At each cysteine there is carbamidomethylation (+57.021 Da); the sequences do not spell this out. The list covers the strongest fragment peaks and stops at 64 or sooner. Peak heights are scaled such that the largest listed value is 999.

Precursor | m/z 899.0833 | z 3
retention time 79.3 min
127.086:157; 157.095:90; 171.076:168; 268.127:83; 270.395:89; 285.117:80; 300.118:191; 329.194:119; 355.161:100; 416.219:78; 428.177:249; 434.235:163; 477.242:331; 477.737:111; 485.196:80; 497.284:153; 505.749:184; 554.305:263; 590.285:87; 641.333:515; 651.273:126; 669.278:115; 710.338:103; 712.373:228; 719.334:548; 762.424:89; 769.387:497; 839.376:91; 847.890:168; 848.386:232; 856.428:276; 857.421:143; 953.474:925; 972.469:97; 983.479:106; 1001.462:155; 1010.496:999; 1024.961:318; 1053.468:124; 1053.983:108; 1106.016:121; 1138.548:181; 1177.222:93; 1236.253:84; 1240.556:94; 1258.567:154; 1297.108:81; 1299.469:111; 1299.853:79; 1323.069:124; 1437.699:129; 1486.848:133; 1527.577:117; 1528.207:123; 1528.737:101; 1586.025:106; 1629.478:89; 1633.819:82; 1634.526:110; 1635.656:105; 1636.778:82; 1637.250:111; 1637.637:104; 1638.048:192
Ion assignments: y3 at 329.19 | y5 at 497.28 | y6 at 554.31 | y7 at 641.33 | y8 at 712.37 | y9 at 769.39 | y10 at 856.43 | y11 at 953.47 | y11 2+ at 477.24 | y12 at 1010.50 | y12 2+ at 505.75 | y13 at 1138.55 | y16 at 1437.70 | y16 2+ at 719.33 | y19 2+ at 847.89 | y23 2+ at 1024.96 | y24 2+ at 1053.47 | b6 at 590.29 | b9 at 857.42 | b11 at 1001.46 | b14 at 1258.57 | y16-H2O 2+ at 710.34 | y19-NH3 2+ at 839.38 | b14-H2O at 1240.56 | internal P[+15.9949]G at 171.08 | internal GPP[+15.9949] at 268.13 | internal P[+15.9949]GE at 300.12 | internal PP[+15.9949]GS at 355.16 | internal P[+15.9949]GEQ at 428.18 | internal P[+15.9949]GEQG at 485.20 | y19 2+ isotope at 848.39
Peptide candidates: {"GFSGLQGPP[+15.9949]GSP[+15.9949]GSP[+15.9949]GEQGPSGASGPAGPR": "65%"}
Neutral mass: 2694.228 Da

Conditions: For digestion, trypsin was used. Measurements were performed with LTQ Orbitrap Velos as the instrument.